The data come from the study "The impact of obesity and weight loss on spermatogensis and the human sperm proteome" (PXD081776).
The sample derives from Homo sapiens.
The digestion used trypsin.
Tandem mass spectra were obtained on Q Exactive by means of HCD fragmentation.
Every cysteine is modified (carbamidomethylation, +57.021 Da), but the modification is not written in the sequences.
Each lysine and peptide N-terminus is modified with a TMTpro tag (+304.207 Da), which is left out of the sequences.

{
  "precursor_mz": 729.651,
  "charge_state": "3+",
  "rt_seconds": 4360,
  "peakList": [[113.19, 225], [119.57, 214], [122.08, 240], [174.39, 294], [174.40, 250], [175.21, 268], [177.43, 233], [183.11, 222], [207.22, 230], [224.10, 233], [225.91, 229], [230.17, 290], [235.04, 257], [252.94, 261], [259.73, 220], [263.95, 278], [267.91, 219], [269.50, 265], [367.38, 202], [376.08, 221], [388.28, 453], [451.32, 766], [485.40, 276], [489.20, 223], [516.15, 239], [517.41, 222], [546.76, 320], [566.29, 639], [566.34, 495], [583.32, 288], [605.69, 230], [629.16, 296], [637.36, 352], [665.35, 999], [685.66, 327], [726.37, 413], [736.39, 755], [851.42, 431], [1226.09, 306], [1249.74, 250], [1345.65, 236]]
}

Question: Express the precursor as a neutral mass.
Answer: M = (m/z − 1.00728) × 3 = 2185.931 Da.

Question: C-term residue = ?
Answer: Lysine [K].

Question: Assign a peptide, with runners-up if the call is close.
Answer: TCVADES[+79.9663]AENCDK
How sure: very strong
Alternative assignments: none close

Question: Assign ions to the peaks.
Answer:
451.32 y1
566.34 y2
726.37 y3
566.29 b2
665.35 b3
736.39 b4
851.42 b5
637.36 a3

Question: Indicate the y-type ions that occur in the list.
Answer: y1, y2 and y3.